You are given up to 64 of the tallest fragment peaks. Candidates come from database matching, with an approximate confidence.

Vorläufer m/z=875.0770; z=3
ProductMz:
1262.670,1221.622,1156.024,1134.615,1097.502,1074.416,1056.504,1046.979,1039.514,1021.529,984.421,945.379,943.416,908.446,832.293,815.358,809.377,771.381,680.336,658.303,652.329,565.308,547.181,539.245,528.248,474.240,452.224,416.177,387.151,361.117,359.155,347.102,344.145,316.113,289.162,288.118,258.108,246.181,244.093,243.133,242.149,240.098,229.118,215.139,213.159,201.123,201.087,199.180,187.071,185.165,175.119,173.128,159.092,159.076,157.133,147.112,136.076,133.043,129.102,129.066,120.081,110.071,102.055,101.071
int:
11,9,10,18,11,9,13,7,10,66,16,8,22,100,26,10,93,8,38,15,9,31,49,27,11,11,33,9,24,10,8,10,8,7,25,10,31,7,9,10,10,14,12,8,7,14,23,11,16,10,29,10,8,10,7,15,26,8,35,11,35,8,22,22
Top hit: ADAEC[Carbamidomethyl]PGMLESAEQLLVEDLYNR
Conf.: 90%
Alternative assignments: none
Chemical formula: C110H175N29O41S2
Cleavages seen: 17 of 22
Taxon: Homo sapiens
Neutral mass: 2622.209 Da
Stretches of unproven order: A1-D2, P6-M8, S11-E13
Labelled peaks: 175.12 (y1), 289.16 (y2), 452.22 (y3), 565.31 (y4), 680.34 (y5), 809.38 (y6), 908.45 (y7), 1021.53 (y8), 1134.62 (y9), 1262.67 (y10), 187.07 (b2), 258.11 (b3), 387.15 (b4), 547.18 (b5), 832.29 (b8), 945.38 (b9), 1074.42 (b10), 240.10 (b3-H2O), 159.08 (a2), 359.16 (a4), 185.17 (internal-LV-CO), 201.09 (internal-AE), 201.12 (internal-VE-CO), 213.16 (internal-LV), 215.14 (internal-LE-CO), 229.12 (internal-VE), 242.15 (internal-QL), 243.13 (internal-LE), 288.12 (internal-ESA), 316.11 (internal-DAE), 344.15 (internal-VED), 361.12 (internal-AEC[Carbamidomethyl]), 416.18 (internal-SAEQ), 528.25 (internal-PGMLE), 101.07 (immonium Q), 102.06 (immonium E), 133.04 (immonium C(cam)), 136.08 (immonium Y)

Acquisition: In terms of species, the sample is from Homo sapiens. Conditions of this sample: method: strong cation exchange fractionation; extract: strong cation exchange peptide fraction; fraction: SCX fraction 4. Proteins were digested with trypsin. Fragmentation mode: HCD.